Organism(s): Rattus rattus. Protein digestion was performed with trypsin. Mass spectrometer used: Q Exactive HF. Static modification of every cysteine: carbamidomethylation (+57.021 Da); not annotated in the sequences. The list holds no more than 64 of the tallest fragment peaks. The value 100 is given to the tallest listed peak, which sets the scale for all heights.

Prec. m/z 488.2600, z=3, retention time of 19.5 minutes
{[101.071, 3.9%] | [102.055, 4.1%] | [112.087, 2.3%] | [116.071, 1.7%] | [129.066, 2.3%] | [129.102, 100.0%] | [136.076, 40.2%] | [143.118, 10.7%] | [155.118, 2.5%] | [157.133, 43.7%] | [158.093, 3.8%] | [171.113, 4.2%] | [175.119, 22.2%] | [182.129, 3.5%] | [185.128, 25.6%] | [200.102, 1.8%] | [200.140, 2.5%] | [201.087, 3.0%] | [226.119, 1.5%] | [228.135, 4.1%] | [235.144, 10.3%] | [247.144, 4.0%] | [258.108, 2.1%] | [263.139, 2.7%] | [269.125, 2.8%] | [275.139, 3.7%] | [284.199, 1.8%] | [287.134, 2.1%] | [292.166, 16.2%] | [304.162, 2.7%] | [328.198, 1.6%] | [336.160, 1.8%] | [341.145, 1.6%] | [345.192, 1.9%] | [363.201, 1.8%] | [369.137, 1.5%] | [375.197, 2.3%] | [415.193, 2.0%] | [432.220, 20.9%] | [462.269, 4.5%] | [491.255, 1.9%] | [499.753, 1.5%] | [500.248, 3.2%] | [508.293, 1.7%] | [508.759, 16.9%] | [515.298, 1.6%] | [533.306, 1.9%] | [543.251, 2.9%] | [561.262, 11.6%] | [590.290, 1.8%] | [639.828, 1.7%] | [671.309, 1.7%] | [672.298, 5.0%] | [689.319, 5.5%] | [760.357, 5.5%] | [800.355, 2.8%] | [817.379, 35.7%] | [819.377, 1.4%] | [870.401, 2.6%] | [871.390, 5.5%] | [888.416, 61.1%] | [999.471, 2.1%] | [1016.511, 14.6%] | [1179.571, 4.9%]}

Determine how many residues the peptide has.
14 residues in total.

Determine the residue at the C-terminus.
R = arginine.

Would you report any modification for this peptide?
No modification to report.

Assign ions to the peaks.
y9 = 888.416, a2 = 157.133, imm. Y = 136.076, y8 = 817.379, b2 = 185.128, y1 = 175.119, y4 = 432.220, y10 2+ = 508.759, int YK = 292.166, y10 = 1016.511, y5 = 561.262, int AV-CO = 143.118, int VY-CO = 235.144, y9-NH3 = 871.390, y7 = 760.357, y6 = 689.319, y6-NH3 = 672.298, y11 = 1179.571, int AVYK = 462.269, int AV = 171.113, imm. E = 102.055, imm. Q = 101.071, y1-NH3 = 158.093, y10-NH3 2+ = 500.248, int AE = 201.087, y5-H2O = 543.251, y8-NH3 = 800.355, int VY = 263.139, y2 = 304.162, y9-H2O = 870.401, int KA = 200.140, int AG = 129.066, imm. R-NH3 = 112.087, y3 = 375.197, y2-NH3 = 287.134, int QE = 258.108, y4-NH3 = 415.193, int AQ = 200.102, y11 2+ = 590.290, y6-H2O 2+ = 336.160, b3 = 284.199, int YKA = 363.201, y12 2+ = 639.828, y6-H2O = 671.309, int KAGA = 328.198, y10-H2O 2+ = 499.753

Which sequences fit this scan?
LAVYKAGAQEGAER
Reliability: 99%

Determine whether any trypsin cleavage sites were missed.
Missed cleavages: 1; C-terminal to K5.